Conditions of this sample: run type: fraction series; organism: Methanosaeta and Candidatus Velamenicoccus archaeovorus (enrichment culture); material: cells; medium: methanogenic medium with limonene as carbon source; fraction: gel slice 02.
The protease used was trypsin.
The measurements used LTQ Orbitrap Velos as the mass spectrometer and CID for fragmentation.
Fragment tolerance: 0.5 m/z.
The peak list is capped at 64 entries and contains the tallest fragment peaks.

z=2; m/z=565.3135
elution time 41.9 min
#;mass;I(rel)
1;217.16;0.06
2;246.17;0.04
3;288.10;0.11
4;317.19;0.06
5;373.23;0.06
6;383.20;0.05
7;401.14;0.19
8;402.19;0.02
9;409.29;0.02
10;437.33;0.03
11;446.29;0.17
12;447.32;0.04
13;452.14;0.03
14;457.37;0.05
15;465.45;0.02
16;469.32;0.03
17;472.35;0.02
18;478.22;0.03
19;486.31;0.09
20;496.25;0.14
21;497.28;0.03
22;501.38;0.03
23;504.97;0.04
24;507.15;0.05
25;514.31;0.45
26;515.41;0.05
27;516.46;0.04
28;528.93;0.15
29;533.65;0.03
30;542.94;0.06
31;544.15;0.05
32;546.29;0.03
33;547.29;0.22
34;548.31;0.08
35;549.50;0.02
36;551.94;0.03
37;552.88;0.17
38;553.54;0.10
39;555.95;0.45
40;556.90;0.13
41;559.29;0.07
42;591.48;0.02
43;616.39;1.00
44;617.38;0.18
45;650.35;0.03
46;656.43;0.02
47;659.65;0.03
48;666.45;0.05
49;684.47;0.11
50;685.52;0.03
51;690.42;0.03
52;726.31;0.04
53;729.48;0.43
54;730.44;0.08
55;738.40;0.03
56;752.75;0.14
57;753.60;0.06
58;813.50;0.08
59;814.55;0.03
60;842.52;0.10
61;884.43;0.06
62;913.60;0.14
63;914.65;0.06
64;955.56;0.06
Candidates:
* SEALIGLEAAR (prob. 99%)
Mods: none
Monoisotopic mass: 1128.6139 Da
Precursor mass error: -1.3 ppm
Share of listed intensity explained: 71%
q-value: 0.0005
Observed mass: 1128.612 Da
Annotation: 217.16 (b_2); 246.17 (y_2); 288.10 (b_3); 317.19 (y_3); 373.23 (a_4); 383.20 (b_4-H2O); 401.14 (b_4); 402.19 (b_4 iso1); 446.29 (y_4); 447.32 (y_4 iso1); 486.31 (a_5); 496.25 (b_5-H2O); 497.28 (b_5-H2O iso1); 514.31 (b_5); 515.41 (b_5 iso1); 555.95 (precursor-H2O 2+); 559.29 (y_5); 616.39 (y_6); 617.38 (y_6 iso1); 656.43 (a_7); 666.45 (b_7-H2O); 684.47 (b_7); 685.52 (b_7 iso1); 729.48 (y_7); 730.44 (y_7 iso1); 813.50 (b_8); 814.55 (b_8 iso1); 842.52 (y_8); 884.43 (b_9); 913.60 (y_9); 914.65 (y_9 iso1); 955.56 (b_10)